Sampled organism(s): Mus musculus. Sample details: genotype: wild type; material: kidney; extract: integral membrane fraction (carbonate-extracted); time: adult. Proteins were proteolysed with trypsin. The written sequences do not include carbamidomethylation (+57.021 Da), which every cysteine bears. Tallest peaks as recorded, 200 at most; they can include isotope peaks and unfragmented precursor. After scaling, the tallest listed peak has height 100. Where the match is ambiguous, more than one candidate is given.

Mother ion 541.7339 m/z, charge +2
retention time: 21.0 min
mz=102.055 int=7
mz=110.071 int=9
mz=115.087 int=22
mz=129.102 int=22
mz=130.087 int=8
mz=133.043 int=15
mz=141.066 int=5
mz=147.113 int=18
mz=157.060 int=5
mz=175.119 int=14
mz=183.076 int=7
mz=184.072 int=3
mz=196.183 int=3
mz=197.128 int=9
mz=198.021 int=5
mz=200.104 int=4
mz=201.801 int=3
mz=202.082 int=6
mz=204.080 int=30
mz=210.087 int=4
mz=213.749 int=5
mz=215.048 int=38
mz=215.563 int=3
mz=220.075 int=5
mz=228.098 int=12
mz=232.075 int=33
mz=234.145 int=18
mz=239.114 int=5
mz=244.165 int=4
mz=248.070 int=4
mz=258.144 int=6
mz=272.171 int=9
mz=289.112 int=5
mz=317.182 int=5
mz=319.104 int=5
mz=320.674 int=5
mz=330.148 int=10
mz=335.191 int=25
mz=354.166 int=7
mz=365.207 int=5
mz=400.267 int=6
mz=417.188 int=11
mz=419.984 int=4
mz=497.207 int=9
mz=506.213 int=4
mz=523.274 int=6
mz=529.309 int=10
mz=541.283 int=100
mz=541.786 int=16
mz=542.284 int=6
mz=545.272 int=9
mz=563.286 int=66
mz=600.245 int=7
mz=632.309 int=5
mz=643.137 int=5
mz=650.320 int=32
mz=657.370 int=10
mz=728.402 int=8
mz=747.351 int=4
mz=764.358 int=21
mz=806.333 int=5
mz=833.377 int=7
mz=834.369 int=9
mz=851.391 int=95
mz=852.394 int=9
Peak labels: y1-H2O (129.102), y1-NH3 (130.087), immonium C(cam) (133.043), y1 (147.113), internal-SN-H2O (184.072), internal-SN (202.082), a2 (204.080), internal-CS-CO (220.075), b2 (232.075), y2 (234.145), internal-CS (248.070), internal-SNS (289.112), y3-H2O (317.182), b3 (319.104), internal-PMT (330.148), y3 (335.191), y8-H2O++ (417.188), y9-H2O++ (497.207), y9++ (506.213), y5-H2O (545.272), y5 (563.286), y6-H2O (632.309), y6 (650.320), y7 (764.358), y8-H2O (833.377), y8-NH3 (834.369), y8 (851.391), y8 M+1 (852.394)
Top candidate: ACSNSPMTSK (0.99)
Precursor error: +0.0 ppm | Matched intensity: 56% | Bonds covered: 8 of 9 | Species: Mus musculus | Measured neutral mass: 1081.453 Da | Residues whose order the peaks leave open: P6-M7